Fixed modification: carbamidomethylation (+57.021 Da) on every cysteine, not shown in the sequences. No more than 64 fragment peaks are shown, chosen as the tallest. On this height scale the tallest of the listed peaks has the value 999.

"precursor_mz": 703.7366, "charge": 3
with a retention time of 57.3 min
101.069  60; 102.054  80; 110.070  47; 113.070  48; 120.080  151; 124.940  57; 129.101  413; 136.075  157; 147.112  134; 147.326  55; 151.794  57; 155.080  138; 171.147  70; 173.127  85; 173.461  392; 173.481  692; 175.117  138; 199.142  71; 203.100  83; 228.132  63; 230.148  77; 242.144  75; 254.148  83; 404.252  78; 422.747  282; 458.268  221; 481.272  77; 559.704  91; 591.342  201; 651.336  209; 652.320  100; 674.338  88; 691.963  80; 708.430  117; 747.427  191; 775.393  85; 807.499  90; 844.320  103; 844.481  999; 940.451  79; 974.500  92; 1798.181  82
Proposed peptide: VVKPGVQVVETEPGVTTLTR
Match confidence: very likely
Modified residues: none
Formula: C93H161N25O30
Theoretical neutral mass: 2108.1841 Da
Mass error: +1.8 ppm
Intensity explained: 39%
Backbone bonds with an ion: 7 of 19
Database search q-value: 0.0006
Fragment annotation: {"175.12": "y_1", "591.34": "y_5", "747.43": "y_7", "844.48": "y_8", "422.75": "y_8^2", "199.14": "b_2", "708.43": "b_7", "807.50": "b_8", "404.25": "b_8^2", "171.15": "a_2", "254.15": "int(PGV)", "481.27": "int(PGVQV)", "101.07": "imm Q", "102.05": "imm E"}

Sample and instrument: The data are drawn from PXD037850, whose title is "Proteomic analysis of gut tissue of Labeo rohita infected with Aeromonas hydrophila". This one is from Labeo rohita. Sample conditions: material: intestine tissue; treatment: vehicle (PBS injection); time: 48 hours post infection. The digesting enzyme was trypsin. Fragment spectra were generated by HCD and measured on Orbitrap Fusion.